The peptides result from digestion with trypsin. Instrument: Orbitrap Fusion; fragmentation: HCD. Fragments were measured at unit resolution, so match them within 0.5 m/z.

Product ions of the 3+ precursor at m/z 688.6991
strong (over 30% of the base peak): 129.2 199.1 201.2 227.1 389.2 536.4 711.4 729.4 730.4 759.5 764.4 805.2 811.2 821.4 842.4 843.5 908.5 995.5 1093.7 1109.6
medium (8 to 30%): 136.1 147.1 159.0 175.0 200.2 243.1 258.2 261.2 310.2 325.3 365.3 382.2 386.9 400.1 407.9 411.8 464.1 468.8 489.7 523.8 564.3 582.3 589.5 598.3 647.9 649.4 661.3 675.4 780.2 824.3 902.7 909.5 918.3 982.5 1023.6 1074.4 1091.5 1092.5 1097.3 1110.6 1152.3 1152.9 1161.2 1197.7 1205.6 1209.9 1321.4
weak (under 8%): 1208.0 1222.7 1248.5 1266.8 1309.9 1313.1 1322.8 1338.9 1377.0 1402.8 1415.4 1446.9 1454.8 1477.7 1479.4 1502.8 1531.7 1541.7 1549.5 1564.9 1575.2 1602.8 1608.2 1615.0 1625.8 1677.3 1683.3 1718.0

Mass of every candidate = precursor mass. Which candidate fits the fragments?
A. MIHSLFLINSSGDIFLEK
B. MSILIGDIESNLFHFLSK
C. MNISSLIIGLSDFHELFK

Answer: A

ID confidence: secure, 99%
Peak assignments: 842.4: b7, 729.4: b6, 908.5: y8, 843.5: b7 iso1, 995.5: y9, 821.4: y7, 1109.6: y10, 129.2: y1-H2O, 730.4: b6 iso1, 711.4: b6-H2O, 764.4: y6, 536.4: y4, 389.2: y3, 227.1: b2-H2O, 564.3: b5-H2O, 1110.6: y10 iso1, 147.1: y1, 382.2: b3, 649.4: y5, 258.2: y2-H2O, 909.5: y8 iso1, 1092.5: y10-NH3, 582.3: b5, 365.3: b6^2, 325.3: y5^2, 1205.6: y11-NH3, 1222.7: y11